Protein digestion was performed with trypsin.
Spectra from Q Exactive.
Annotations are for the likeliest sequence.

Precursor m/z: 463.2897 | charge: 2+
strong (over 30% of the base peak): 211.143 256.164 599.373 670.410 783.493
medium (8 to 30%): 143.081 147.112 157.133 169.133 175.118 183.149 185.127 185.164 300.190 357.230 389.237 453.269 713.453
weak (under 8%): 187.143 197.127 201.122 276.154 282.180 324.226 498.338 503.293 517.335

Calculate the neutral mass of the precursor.
M = (m/z − 1.00728) × 2 = 924.565 Da.

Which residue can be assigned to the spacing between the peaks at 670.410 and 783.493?
A difference of 113.083 is observed; it matches leucine or isoleucine (L/I), residue mass 113.084.

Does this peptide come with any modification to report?
Nope.

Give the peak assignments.
ion	m/z
b2	143.081
y1	147.112
internal-AL-CO	157.133
internal-PL-CO	183.149
internal-AL	185.127
internal-PL	211.143
b3	256.164
y2	276.154
internal-LAP	282.180
y5++	300.190
internal-PLL	324.226
y3	389.237
internal-PLLE	453.269
y5	599.373
y6	670.410
y7	783.493

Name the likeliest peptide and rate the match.
AALAPLLEK, 99%

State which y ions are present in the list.
y1, y2, y3, y5, y6 and y7.

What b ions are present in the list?
b2 and b3.

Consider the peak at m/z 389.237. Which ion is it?
m/z 389.237 corresponds to y3, i.e. the last 3 residues (LEK), charge 1+.

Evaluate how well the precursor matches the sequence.
The computed m/z is 463.2895; the error is therefore +0.5 ppm.